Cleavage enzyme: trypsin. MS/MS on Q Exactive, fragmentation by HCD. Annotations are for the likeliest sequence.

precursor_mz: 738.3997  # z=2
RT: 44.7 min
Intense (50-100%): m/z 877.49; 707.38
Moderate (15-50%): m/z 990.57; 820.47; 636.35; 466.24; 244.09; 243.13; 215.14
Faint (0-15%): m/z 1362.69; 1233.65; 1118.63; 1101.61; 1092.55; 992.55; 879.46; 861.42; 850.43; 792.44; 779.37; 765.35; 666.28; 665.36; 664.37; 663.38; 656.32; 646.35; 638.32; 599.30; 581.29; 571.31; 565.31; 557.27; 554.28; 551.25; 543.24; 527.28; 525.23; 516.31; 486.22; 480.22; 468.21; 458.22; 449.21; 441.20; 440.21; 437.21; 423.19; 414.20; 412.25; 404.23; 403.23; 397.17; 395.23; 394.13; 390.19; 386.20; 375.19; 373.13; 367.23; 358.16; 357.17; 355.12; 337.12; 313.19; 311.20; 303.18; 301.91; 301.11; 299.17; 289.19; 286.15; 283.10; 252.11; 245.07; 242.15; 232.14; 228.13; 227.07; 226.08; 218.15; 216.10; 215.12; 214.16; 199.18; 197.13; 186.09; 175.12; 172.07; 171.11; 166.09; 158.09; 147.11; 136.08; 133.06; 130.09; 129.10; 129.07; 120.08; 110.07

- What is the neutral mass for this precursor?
  1474.785 Da [(m/z − 1.00728) × 2].

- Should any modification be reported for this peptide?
  No, none.

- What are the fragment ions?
  175.12 y1 +R; 232.14 y2 +G; 303.18 y3 +A; 466.24 y4 +Y; 565.31 y5 +V; 636.35 y6 +A; 707.38 y7 +A; 820.47 y8 +I; 877.49 y9 +G; 990.57 y10 +L; 1118.63 y11 +Q; 1233.65 y12 +D; 1362.69 y13 +E; 243.13 b2 +IE; 358.16 b3 +D; 486.22 b4 +Q; 599.30 b5 +L; 656.32 b6 +G; 158.09 y1-NH3; 215.12 y2-NH3; 286.15 y3-NH3; 449.21 y4-NH3; 1101.61 y11-NH3; 468.21 b4-H2O; 581.29 b5-H2O; 215.14 a2; 458.22 a4; 571.31 a5; 129.07 int(AG); 171.11 int(LG); 214.16 int(QL-CO); 216.10 int(DQ-CO); 227.07 int(ED-H2O); 242.15 int(QL); 244.09 int(DQ); 245.07 int(ED); 299.17 int(QLG); 313.19 int(GIAA); 355.12 int(EDQ-H2O); 357.17 int(DQL); 373.13 int(EDQ); 412.25 int(QLGI); 414.20 int(DQLG); 136.08 imm Y

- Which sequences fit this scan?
    IEDQLGIAAVYAGR [99%]

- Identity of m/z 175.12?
  mz=175.12; ion=y1; description=the last residue (R), charge 1+

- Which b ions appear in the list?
  b2, b3, b4, b5 and b6.

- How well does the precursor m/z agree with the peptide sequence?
  The calculated value is m/z 738.3963, and the resulting error is +4.6 ppm.